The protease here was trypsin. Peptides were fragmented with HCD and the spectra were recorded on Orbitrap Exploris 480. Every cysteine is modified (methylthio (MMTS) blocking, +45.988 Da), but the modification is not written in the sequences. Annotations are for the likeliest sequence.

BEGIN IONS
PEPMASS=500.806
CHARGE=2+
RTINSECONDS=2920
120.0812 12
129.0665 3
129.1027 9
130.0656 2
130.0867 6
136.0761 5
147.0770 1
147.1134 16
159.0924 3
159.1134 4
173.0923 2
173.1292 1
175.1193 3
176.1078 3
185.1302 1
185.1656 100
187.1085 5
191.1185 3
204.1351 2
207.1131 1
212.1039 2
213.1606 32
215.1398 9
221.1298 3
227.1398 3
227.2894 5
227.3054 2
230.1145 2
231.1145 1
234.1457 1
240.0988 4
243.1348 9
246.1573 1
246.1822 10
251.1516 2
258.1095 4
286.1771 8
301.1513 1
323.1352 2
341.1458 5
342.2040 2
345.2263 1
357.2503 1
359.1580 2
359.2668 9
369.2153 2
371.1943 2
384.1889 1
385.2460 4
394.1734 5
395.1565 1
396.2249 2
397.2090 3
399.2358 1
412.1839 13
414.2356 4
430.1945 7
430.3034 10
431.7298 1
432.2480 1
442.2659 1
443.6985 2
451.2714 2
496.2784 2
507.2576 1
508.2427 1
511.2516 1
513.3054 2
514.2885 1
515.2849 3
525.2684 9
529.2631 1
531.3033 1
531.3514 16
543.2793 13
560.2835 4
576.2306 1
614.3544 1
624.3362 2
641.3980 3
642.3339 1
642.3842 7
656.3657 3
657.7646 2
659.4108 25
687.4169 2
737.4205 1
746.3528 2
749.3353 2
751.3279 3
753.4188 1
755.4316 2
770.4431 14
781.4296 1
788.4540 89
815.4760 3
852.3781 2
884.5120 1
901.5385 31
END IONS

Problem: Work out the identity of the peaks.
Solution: [(147.1134, "y1 +K"), (246.1822, "y2 +V"), (359.2668, "y3 +L"), (430.3034, "y4 +A"), (531.3514, "y5 +T"), (659.4108, "y6 +Q"), (788.4540, "y7 +E"), (901.5385, "y8 +L"), (451.2714, "y8++"), (213.1606, "b2 +VL"), (342.2040, "b3 +E"), (755.4316, "b7"), (129.1027, "y1-H2O"), (130.0867, "y1-NH3"), (641.3980, "y6-H2O"), (642.3842, "y6-NH3"), (770.4431, "y7-H2O"), (884.5120, "y8-NH3"), (442.2659, "y8-H2O++"), (624.3362, "b6-H2O"), (737.4205, "b7-H2O"), (185.1656, "a2"), (173.0923, "int(TA)"), (185.1302, "int(AL)"), (212.1039, "int(QT-H2O)"), (215.1398, "int(LE-CO)"), (230.1145, "int(QT)"), (240.0988, "int(EQ-H2O)"), (243.1348, "int(LE)"), (258.1095, "int(EQ)"), (286.1771, "int(TAL)"), (301.1513, "int(QTA)"), (341.1458, "int(EQT-H2O)"), (359.1580, "int(EQT)"), (371.1943, "int(LEQ)"), (385.2460, "int(TALV)"), (414.2356, "int(QTAL)"), (430.1945, "int(EQTA)")]

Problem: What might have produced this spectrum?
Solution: VLEQTALVK (99%)

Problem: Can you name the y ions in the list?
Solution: y1, y2, y3, y4, y5, y6, y7 and y8.

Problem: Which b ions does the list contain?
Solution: b2, b3 and b7.

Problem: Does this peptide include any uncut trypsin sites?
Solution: Zero.